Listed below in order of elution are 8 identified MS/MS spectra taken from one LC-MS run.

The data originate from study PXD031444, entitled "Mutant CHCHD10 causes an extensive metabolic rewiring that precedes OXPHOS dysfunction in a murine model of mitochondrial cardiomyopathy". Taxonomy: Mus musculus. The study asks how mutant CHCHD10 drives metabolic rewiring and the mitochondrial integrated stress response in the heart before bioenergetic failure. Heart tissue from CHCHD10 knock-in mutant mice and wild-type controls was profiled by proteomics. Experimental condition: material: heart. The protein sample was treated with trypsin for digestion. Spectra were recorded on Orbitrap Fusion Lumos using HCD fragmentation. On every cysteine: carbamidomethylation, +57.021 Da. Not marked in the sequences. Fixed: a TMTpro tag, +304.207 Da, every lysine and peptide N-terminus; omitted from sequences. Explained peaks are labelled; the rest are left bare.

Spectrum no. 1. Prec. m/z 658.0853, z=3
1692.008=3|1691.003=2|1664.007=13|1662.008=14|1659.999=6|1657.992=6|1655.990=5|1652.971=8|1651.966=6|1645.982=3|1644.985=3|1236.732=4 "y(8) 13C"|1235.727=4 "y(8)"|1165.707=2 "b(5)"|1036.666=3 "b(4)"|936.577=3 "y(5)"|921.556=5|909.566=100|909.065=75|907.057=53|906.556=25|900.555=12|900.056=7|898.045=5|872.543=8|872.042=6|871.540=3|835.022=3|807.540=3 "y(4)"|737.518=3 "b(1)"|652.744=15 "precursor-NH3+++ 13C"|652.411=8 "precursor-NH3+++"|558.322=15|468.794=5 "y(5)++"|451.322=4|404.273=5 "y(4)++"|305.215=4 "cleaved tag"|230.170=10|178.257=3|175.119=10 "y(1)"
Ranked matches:
- KGIEESLKR - fairly confident, 90%
Calculated mass: 1971.2298 Da | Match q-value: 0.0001 | Taxon: Mus musculus

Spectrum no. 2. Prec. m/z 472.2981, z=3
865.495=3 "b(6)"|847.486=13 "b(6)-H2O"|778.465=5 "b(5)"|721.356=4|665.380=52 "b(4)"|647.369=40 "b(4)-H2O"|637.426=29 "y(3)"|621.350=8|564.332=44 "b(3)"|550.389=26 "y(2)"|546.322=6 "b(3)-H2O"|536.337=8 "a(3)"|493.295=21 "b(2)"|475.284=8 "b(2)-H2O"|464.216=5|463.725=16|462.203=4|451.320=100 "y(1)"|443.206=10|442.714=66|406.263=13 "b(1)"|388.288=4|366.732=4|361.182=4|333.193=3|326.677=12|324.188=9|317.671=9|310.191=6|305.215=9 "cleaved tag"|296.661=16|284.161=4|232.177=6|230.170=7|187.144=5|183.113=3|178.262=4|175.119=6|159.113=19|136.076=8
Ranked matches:
- TSATLSVK - confident, 99%
Calculated mass: 1413.8688 Da | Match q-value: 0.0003 | Taxon: Mus musculus

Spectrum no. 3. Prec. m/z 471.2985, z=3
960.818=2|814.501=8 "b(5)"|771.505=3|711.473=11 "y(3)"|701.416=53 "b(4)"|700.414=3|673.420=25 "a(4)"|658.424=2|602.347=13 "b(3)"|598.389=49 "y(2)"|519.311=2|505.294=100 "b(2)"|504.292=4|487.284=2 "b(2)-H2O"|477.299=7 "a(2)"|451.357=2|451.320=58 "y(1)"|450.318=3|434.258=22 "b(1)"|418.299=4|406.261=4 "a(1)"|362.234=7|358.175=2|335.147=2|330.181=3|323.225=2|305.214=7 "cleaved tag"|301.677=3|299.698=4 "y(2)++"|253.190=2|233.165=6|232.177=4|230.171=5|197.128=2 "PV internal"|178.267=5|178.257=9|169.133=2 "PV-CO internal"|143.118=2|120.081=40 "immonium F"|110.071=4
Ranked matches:
- EAPVLFK - confident, 99%
Calculated mass: 1410.8732 Da | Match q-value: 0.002 | Taxon: Mus musculus

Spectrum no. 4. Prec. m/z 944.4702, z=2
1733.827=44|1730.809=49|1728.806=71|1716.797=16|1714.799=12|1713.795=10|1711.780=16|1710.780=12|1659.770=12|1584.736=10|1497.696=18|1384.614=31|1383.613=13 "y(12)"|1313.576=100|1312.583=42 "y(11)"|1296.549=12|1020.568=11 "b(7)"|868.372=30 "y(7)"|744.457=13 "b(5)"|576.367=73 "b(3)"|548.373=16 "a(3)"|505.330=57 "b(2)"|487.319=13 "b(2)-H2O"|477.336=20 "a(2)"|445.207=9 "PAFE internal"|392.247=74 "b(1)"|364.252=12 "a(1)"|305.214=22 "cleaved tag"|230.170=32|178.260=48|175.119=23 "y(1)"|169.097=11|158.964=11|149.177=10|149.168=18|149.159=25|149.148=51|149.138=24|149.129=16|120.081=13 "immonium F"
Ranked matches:
- SLAPAFESFCQGNR - fairly confident, 90%
Calculated mass: 1886.9270 Da | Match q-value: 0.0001 | Taxon: Mus musculus

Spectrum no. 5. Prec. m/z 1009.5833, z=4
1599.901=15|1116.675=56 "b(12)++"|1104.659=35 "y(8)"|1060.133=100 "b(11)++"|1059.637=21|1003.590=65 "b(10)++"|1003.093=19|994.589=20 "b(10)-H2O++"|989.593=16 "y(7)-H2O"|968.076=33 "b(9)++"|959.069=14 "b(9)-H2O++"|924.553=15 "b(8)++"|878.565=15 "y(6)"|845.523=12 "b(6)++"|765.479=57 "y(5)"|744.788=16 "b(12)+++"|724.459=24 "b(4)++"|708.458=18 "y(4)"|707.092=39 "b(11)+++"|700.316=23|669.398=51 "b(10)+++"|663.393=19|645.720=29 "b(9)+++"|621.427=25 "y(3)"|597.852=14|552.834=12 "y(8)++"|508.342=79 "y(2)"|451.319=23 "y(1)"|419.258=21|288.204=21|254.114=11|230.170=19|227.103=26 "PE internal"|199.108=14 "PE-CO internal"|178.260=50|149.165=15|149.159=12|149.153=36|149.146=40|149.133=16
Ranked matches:
- KKYDLESASAILPSSALEDPELGSLGK - confident, 99%
Calculated mass: 4034.2934 Da | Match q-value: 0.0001 | Taxon: Mus musculus

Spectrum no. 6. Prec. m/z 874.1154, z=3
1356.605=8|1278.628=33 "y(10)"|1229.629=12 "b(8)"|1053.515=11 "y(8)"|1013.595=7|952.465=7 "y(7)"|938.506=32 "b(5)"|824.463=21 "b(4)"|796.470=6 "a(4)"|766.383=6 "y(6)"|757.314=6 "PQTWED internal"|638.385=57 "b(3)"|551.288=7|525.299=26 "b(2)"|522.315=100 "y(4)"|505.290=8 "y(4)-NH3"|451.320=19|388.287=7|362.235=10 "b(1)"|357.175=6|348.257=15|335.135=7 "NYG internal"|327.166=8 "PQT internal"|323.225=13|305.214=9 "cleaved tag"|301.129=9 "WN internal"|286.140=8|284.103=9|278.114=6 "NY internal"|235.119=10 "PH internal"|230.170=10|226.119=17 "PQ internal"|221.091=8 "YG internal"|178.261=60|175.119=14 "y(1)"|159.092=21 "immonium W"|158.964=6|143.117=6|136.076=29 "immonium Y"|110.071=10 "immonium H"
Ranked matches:
- GYIWNYGALPQTWEDPHLR - confident, 99%
Calculated mass: 2619.3195 Da | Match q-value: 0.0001 | Taxon: Mus musculus

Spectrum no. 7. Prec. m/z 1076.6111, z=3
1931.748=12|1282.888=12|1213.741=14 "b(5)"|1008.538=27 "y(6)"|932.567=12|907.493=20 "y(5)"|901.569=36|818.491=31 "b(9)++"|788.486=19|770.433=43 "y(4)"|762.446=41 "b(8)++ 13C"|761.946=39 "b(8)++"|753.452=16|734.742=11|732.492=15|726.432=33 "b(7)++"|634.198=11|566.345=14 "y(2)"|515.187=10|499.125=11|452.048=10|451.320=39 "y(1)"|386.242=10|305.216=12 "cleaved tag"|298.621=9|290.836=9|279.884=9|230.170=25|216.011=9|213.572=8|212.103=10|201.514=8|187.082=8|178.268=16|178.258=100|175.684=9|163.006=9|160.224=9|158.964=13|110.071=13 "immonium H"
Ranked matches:
- KLTFDTHALVQDLETHGFDK - fairly confident, 90%
Calculated mass: 3226.7808 Da | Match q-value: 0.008 | Taxon: Mus musculus

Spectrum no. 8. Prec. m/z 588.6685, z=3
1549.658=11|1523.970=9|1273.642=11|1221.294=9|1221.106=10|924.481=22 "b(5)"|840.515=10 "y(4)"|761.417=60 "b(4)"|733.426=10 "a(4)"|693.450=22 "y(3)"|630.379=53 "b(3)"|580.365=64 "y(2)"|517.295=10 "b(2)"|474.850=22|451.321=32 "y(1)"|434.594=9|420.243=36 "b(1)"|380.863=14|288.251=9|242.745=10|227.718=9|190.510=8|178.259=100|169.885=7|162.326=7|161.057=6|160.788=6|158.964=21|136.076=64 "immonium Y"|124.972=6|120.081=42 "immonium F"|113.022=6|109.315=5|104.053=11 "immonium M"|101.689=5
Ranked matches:
- DPLMYFIEK - confident, 99%
Calculated mass: 1762.9825 Da | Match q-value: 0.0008 | Taxon: Mus musculus